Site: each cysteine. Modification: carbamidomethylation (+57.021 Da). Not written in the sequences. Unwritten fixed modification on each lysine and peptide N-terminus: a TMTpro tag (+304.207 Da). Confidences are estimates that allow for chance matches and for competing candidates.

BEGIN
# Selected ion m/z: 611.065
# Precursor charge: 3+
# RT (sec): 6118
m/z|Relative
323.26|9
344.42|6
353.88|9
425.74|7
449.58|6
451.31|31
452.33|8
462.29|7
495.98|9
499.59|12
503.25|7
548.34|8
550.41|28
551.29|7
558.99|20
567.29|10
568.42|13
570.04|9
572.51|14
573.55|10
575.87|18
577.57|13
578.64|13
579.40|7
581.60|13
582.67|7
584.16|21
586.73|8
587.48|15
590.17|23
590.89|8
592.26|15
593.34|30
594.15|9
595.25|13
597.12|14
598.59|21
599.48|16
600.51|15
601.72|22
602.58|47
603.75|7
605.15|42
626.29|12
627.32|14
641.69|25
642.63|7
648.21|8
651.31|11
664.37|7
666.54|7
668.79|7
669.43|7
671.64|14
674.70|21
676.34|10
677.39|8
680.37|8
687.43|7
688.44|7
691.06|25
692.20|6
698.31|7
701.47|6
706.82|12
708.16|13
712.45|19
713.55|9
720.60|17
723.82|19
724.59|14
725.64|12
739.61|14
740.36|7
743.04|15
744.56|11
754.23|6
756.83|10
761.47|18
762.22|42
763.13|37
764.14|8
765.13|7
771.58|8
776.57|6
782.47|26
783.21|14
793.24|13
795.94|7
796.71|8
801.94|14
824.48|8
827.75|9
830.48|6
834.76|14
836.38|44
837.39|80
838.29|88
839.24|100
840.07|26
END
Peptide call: KLFFHVK [0.90]
Share of listed intensity explained: 11%; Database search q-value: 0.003; Protein: Cold shock domain-containing protein E1 (CSDE1, O75534); Residues: 697-703; Species: Homo sapiens; Residues the ladder does not order: K1-F4
Peaks accounted for: y1 (451.31), y1 isotope (452.33), y2 (550.41), y2 isotope (551.29), prec-H2O+++ (605.15), b5++ (641.69), y3 (687.43), b6++ (691.06)

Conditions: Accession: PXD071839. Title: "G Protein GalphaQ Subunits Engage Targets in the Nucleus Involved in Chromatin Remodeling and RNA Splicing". Sample from Homo sapiens. Conditions of this sample: strain: HEK293A; material: cells; extract: streptavidin pulldown of biotinylated proteins; multiplexed conditions: Galphaq(Q209L)-TurboID, Galphaq(wild type)-TurboID, TurboID-CaaX control. The protease here was trypsin. Peptides were fragmented with CID and the spectra were recorded on Orbitrap Fusion. MS2 resolution: low (0.5 m/z tolerance).